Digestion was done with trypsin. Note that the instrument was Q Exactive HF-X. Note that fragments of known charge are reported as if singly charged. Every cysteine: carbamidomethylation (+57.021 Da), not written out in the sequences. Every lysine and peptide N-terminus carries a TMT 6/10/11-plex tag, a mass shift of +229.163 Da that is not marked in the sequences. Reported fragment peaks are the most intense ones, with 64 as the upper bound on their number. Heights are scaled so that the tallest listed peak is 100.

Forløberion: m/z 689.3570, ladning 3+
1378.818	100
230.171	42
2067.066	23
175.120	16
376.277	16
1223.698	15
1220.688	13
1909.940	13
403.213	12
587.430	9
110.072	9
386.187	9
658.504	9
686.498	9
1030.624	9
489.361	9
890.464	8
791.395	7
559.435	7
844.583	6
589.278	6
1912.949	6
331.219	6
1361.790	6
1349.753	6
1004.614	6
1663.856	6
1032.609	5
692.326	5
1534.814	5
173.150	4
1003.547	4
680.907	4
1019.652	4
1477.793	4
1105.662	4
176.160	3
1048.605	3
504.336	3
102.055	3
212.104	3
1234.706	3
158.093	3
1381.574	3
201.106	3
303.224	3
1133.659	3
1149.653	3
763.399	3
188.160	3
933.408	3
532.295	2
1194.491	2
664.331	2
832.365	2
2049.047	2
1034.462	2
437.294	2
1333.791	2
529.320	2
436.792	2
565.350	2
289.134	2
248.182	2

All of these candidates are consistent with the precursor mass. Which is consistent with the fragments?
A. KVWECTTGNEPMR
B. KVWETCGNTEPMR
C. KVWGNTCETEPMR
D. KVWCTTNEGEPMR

KVWCTTNEGEPMR, candidate D.

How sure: 0.99
Assignments: 175.120 -> y1, 403.213 -> y3, 589.278 -> y5, 832.365 -> y7, 933.408 -> y8, 1034.462 -> y9, 1194.491 -> y10, 587.430 -> b1, 686.498 -> b2, 436.792 -> b3 2+, 1032.609 -> b4, 1133.659 -> b5, 1234.706 -> b6, 1477.793 -> b8, 1534.814 -> b9, 1663.856 -> b10, 158.093 -> y1-NH3, 289.134 -> y2-NH3, 386.187 -> y3-NH3, 559.435 -> a1, 658.504 -> a2, 844.583 -> a3, 1004.614 -> a4, 1105.662 -> a5, 102.055 -> imm(E), 230.171 -> whole tag, 437.294 -> b3 2+ M+1